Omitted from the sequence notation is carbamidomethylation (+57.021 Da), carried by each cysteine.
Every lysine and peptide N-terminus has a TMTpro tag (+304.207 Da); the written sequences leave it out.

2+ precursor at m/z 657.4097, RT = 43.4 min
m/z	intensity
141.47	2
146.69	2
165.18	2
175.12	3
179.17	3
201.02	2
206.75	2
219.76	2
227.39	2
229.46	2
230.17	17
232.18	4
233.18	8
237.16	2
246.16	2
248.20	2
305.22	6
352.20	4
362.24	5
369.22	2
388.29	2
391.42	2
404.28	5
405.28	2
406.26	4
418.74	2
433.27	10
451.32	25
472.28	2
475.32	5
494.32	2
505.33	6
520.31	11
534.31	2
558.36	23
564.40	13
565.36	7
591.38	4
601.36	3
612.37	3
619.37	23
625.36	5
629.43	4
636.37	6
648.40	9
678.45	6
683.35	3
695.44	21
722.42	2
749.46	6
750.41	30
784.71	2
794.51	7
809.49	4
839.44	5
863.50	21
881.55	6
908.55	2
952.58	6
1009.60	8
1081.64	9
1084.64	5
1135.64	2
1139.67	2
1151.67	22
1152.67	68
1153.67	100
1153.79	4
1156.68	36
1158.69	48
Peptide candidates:
* GASVMLK, probability 0.99
Mass error: +1.1 ppm | Intensity explained: 30% | Backbone bonds with an ion: 6 of 6 | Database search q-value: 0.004 | From protein: DmX-like protein 1 (Dmxl1, Q6PNC0)
Peak labels: 305.22 is tag ion, 362.24 is b1, 405.28 is a2, 433.27 is b2, 451.32 is y1, 520.31 is b3, 564.40 is y2, 591.38 is a4, 601.36 is b4-H2O, 619.37 is b4, 648.40 is precursor-H2O 2+, 695.44 is y3, 722.42 is a5, 750.41 is b5, 794.51 is y4, 863.50 is b6, 881.55 is y5, 952.58 is y6

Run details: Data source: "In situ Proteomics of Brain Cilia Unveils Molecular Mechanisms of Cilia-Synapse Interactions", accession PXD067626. In terms of species, the sample is from Mus musculus. Sample details: extract: streptavidin-enriched biotinylated proteins; fraction: fraction 9. The digest was prepared with trypsin. For these spectra the fragmentation method was HCD.